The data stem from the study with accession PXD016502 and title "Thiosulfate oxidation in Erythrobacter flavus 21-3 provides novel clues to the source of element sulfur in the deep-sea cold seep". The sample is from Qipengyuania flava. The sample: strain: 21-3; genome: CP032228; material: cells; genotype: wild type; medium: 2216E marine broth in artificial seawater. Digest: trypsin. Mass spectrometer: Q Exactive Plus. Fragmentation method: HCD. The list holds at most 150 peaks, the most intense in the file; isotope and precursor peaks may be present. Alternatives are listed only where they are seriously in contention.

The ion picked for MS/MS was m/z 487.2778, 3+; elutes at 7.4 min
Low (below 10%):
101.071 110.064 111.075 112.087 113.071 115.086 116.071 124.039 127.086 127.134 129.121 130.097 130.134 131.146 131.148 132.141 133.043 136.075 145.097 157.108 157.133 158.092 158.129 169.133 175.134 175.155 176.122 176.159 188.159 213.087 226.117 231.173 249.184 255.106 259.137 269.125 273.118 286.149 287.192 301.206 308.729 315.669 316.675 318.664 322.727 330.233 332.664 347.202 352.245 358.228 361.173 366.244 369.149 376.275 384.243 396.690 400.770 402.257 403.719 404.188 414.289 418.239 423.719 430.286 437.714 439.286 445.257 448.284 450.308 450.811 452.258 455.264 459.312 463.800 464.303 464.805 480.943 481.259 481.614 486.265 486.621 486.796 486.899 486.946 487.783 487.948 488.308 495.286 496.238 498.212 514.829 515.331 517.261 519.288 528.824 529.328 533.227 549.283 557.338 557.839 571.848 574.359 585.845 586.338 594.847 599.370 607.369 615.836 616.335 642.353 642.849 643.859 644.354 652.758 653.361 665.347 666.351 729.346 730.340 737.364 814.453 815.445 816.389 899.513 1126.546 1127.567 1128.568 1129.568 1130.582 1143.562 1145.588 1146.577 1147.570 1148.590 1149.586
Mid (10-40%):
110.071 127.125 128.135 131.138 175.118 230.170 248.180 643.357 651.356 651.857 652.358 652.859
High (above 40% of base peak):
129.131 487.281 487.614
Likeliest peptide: (tmt)-GK(tmt)SPVEGGDR
Confidence in the match: near certain, 99%
Modified residues: a TMT 6/10/11-plex tag on the N-terminus and a TMT 6/10/11-plex tag on K2
Precursor mass error: -5.5 ppm
Cleavages seen: 8 of 9
Organism: Qipengyuania flava
Observed mass: 1458.812 Da
Order taken from the database: P4-V5
Fragment assignments:
* 112.09 = immonium R-NH3
* 127.13 = tag reporter
* 127.13 = tag reporter
* 128.14 = tag reporter
* 129.13 = tag reporter
* 130.13 = tag reporter
* 131.14 = tag reporter
* 131.15 = tag reporter
* 131.15 = tag reporter
* 132.14 = tag reporter isotope
* 157.11 = y1-H2O
* 158.09 = y1-NH3
* 175.12 = y1
* 176.12 = y1 isotope
* 230.17 = intact tag
* 231.17 = intact tag isotope
* 273.12 = y2-NH3
* 287.19 = b1
* 322.73 = b2++
* 366.24 = b3++
* 404.19 = y4
* 464.30 = b5++
* 464.81 = b5++ isotope
* 487.28 = p+++
* 487.61 = p+++ isotope
* 487.95 = p+++ 2nd isotope
* 528.82 = b6++
* 529.33 = b6++ isotope
* 533.23 = y5
* 557.34 = b7++
* 557.84 = b7++ isotope
* 585.85 = b8++
* 643.36 = b9++
* 643.86 = b9++ isotope
* 729.35 = y7
* 816.39 = y8